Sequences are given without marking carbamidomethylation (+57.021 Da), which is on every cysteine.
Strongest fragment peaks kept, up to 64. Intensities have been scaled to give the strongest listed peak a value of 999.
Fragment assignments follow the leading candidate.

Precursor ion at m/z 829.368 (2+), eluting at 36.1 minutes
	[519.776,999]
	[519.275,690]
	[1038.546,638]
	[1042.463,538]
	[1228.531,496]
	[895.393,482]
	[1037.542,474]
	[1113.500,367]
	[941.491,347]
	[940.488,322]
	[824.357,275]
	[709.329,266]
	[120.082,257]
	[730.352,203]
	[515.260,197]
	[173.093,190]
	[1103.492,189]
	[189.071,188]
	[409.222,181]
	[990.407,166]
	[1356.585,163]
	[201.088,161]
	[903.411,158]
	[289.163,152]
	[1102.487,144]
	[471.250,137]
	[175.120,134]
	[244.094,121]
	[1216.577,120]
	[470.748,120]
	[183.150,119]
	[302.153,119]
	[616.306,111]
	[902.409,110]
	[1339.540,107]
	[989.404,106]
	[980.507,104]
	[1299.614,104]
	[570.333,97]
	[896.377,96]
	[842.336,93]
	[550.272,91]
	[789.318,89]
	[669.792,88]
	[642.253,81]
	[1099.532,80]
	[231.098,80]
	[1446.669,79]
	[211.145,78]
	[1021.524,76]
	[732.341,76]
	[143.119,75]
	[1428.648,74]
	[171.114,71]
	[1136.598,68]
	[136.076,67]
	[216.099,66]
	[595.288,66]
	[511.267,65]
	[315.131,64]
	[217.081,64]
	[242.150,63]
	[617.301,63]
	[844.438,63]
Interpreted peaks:
ion	m/z
y1 +R	175.120
y3 +FS	409.222
y5 +AD	595.288
y6 +N	709.329
y7 +D	824.357
y8 +A	895.393
y9 +F	1042.463
y10 +A	1113.500
y11 +D	1228.531
y12 +Q	1356.585
b2 +MG	189.071
b3 +I	302.153
y12-H2O++	669.792
int QDA	315.131
Imm-F	120.082
Best match: MGIQDAFADNADFSR (probable)
Elemental formula: C70H104N20O25S
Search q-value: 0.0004
Protein match: Thyroxine-binding globulin (SERPINA7, F6ZRF6)
Residues: 345-359
Organism: Equus caballus
Precursor neutral mass: 1656.721 Da

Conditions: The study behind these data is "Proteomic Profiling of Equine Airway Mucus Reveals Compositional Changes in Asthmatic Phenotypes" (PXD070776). Organism(s): Equus caballus. Sample conditions: material: airway mucus from bronchoalveolar lavage fluid; extract: Alcian Blue precipitated mucus pellet, FASP tryptic digest. Protein cleavage by trypsin. Spectra were acquired by HCD fragmentation; the instrument was Q Exactive HF.